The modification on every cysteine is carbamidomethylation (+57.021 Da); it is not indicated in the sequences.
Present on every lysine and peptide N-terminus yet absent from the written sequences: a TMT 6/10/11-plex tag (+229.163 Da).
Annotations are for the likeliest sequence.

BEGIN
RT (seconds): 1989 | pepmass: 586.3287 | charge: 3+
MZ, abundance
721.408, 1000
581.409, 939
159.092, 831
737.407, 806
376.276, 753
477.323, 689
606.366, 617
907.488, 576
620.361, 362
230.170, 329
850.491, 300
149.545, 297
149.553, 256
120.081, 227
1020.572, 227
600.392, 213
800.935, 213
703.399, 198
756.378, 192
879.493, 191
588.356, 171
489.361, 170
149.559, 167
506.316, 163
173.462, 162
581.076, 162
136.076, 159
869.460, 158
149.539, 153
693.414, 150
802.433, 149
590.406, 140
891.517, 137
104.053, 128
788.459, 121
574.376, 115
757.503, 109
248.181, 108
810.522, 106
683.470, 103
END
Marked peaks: 104.053 imm(M); 136.076 imm(Y); 159.092 imm(W); 230.170 tag ion; 376.276 y1; 477.323 y2; 506.316 b2; 588.356 y3-H2O; 606.366 y3; 620.361 b3; 693.414 a4; 703.399 b4-H2O; 721.408 b4; 737.407 y4; 850.491 y5; 879.493 a5; 907.488 b5; 1020.572 b6
Top hit: YLNTWLMETK 0.99
PTMs: only the fixed ones
Mass error: +0.4 ppm
Explained intensity: 63%
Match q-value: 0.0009
Protein's organism: Homo sapiens
Neutral mass: 1755.964 Da
Order taken from the database: Y1-L2

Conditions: Sample source (organism): Homo sapiens. Sample conditions: material: sperm from semen; clinical group: normal. The digest was prepared with trypsin. Instrument: Orbitrap Fusion; fragmentation: HCD.